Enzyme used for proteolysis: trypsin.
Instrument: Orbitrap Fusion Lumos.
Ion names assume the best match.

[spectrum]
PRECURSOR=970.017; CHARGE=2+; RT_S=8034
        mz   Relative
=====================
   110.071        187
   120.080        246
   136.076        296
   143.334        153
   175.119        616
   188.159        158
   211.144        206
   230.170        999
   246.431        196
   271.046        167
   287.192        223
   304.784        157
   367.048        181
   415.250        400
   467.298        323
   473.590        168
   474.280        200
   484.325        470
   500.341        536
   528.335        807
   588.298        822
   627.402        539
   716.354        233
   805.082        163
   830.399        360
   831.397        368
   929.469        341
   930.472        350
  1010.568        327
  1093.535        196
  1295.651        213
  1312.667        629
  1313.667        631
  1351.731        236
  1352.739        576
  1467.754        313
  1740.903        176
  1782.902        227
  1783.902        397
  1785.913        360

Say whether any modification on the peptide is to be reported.
Affirmative: a TMT 6/10/11-plex tag on the N-terminus.

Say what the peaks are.
230.170 tag ion | 588.298 b3 | 175.119 y1 | 484.325 y4 | 415.250 y7-H2O²⁺ | 831.397 b5+i | 830.399 b5 | 930.472 b6+i | 929.469 b6 | 1010.568 y8 | 467.298 y4-NH3 | 136.076 Imm-Y | 1351.731 y11 | 716.354 b4 | 287.192 b1

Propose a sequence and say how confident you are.
[TMT6plex]-GWDQNVYYTVPLVR
Estimated confidence: near certain, 99%
Alternative assignments: -

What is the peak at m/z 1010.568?
m/z 1010.568 corresponds to y8, i.e. the last 8 residues (YYTVPLVR), charge 1+.

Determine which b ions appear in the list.
b1, b3, b4, b5 and b6.